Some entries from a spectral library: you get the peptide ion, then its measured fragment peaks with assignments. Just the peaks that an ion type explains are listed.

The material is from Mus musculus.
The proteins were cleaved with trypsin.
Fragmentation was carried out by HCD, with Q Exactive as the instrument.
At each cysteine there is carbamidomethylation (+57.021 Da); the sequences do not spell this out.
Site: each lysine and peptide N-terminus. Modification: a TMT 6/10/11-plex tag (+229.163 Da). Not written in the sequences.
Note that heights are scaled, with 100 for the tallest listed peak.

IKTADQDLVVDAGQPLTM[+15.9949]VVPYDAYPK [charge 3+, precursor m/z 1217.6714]
183.149, 7 int(PL-CO); 211.144, 3 int(PL); 215.139, 2 int(LT); 230.170, 21 cleaved tag; 247.112, 2 int(M[+15.9949]V);
249.090, 6 int(TM[+15.9949]); 294.182, 7 int(PLT-H2O); 312.191, 8 int(PLT); 343.254, 3 b1; 346.179, 2 int(M[+15.9949]VV);
348.158, 11 int(TM[+15.9949]V); 376.150, 8 int(PYD); 376.276, 16 y1; 459.227, 9 int(PLTM[+15.9949]); 473.328, 100 y2;
494.317, 18 b5^2+; 558.295, 7 int(PLTM[+15.9949]V); 615.858, 48 b7^2+; 636.390, 7 y3; 645.376, 2 int(KTAD);
672.399, 26 b8^2+; 707.427, 14 y4; 721.933, 18 b9^2+; 722.433, 20 b9^2+ isotope; 828.982, 10 b11^2+;
864.499, 2 b12^2+; 864.998, 3 b12^2+ isotope; 893.004, 6 b13^2+; 957.041, 3 b14^2+; 987.618, 4 b5;
1082.570, 19 y7; 1230.708, 6 b7; 1343.783, 2 b8; 1442.848, 3 b9
Match probability: 99%

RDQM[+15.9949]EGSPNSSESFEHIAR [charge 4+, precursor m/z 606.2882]
102.056, 46 imm(E); 110.072, 64 imm(H); 120.081, 82 imm(F); 175.119, 73 y1; 212.104, 34 int(PN);
217.082, 12 int(SE); 230.171, 50 cleaved tag; 246.156, 44 y2; 248.654, 28 y4^2+; 249.099, 24 int(EH-H2O);
251.151, 35 b2^2+; 267.109, 13 int(EH); 359.239, 47 y3; 421.223, 27 y7-H2O^2+; 453.223, 14 b5^2+;
481.733, 15 b6^2+; 496.300, 100 y4; 501.299, 14 b2; 516.244, 31 b7-H2O^2+; 525.249, 92 b7^2+;
625.342, 42 y5; 630.794, 30 b9^2+; 750.347, 8 y14-H2O^2+; 772.410, 33 y6; 841.436, 14 y7-H2O;
859.444, 43 y7; 988.483, 16 y8
Match probability: 99%

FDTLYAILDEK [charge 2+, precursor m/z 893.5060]
120.081, 5 imm(F); 230.170, 100 cleaved tag; 349.243, 13 a1; 376.276, 43 y1; 377.239, 12 b1;
487.309, 6 y2-H2O; 492.266, 58 b2; 505.318, 50 y2; 565.318, 4 a3; 575.304, 5 b3-H2O;
593.312, 23 b3; 620.345, 13 y3; 678.402, 15 a4; 688.387, 5 b4-H2O; 706.398, 24 b4;
733.427, 16 y4; 841.467, 4 a5; 846.514, 6 y5; 869.459, 27 b5; 917.549, 12 y6;
940.498, 33 b6; 1053.580, 11 b7; 1054.581, 12 b7 isotope
Match probability: 99%